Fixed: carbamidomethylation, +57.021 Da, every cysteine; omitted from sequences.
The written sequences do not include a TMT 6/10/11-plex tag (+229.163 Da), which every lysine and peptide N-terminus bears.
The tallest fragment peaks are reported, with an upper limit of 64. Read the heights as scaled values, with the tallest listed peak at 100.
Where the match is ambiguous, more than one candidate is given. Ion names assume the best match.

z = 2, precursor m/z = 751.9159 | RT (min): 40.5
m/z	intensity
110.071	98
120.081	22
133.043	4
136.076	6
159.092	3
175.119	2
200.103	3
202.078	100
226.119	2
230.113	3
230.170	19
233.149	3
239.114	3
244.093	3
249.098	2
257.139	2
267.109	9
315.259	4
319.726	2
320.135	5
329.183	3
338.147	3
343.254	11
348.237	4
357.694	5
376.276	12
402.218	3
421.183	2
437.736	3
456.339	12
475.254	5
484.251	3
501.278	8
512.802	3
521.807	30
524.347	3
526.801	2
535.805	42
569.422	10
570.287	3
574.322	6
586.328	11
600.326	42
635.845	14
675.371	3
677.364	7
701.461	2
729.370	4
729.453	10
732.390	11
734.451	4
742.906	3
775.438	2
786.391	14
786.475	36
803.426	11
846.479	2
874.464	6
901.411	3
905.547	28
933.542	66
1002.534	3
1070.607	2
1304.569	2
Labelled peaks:
110.071,Imm-H
120.081,Imm-F
133.043,Imm-C(cam)
230.170,intact tag
233.149,y2
239.114,internal-HE-CO
249.098,internal-HE-H2O
267.109,internal-HE
315.259,a1
320.135,internal-HEA-H2O
338.147,internal-HEA
343.254,b1
456.339,b2
526.801,b7-H2O++
535.805,b7++
569.422,b3
570.287,y5
600.326,b8++
635.845,b9++
677.364,b10-H2O++
701.461,a4
729.453,b4
742.906,p-H2O++
786.475,b5
905.547,a6
933.542,b6
1070.607,b7
Hits:
  LILCGFHEATL, almost certain
Modified residues: only the fixed ones
Molecular formula: C66[13C]4H112N15[15N]O18S
Calculated monoisotopic mass: 1501.8166 Da
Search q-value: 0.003
Peptide ends: one end was not made by the enzyme
Residues whose order the peaks leave open: T10-L11

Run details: Organism of origin: Chryseobacterium sp. P567. Conditions of this sample: strain: WX1; material: cells; time: 24 h; medium: doxycycline degradation medium. Proteins were cut into peptides with trypsin. Precursors were fragmented using HCD; instrument: Orbitrap Exploris 480.